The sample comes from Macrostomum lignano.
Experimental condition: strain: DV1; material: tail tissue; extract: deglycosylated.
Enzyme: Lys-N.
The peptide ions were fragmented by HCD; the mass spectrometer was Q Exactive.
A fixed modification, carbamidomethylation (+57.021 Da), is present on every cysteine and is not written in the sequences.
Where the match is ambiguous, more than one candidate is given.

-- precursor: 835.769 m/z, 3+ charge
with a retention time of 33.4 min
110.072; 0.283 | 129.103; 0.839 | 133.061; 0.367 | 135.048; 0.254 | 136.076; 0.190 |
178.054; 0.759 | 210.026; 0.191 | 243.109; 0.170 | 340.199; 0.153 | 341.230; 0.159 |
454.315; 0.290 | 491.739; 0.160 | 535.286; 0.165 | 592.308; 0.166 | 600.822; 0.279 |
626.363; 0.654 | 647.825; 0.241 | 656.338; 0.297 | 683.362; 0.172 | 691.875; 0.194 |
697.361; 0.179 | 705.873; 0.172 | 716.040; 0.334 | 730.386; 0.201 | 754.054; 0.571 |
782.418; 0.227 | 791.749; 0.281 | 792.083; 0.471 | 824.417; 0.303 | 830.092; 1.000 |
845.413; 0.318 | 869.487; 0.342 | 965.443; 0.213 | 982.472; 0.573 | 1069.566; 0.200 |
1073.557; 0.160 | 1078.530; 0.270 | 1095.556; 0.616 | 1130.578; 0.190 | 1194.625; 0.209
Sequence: RLALGDKDAENQVLHDRVDNLN
Confidence: very strong
Modifications: none
Molecular formula: C104H173N35O37
Matched intensity: 59%
Observed mass: 2504.285 Da
Residues the ladder does not order: R1-A3, G5-D6, K7-D8, A9-E10, R17-D19
Assigned peaks: y1+ = 133.06, y6+ = 730.39, y7+ = 845.41, y8+ = 982.47, y8++ = 491.74, y9+ = 1095.56, y10+ = 1194.63, b3+ = 341.23, b4+ = 454.32, b6+ = 626.36, b8+ = 869.49, b10+ = 1069.57, b10++ = 535.29, b11++ = 592.31, b12++ = 656.34, b13++ = 705.87, b19++ = 1073.56, b20++ = 1130.58, y8-NH3+ = 965.44, y9-NH3+ = 1078.53, b12-NH3++ = 647.83, b13-NH3++ = 697.36, precursor-NH3+++ = 830.09, internal-NQ = 243.11, immonium H = 110.07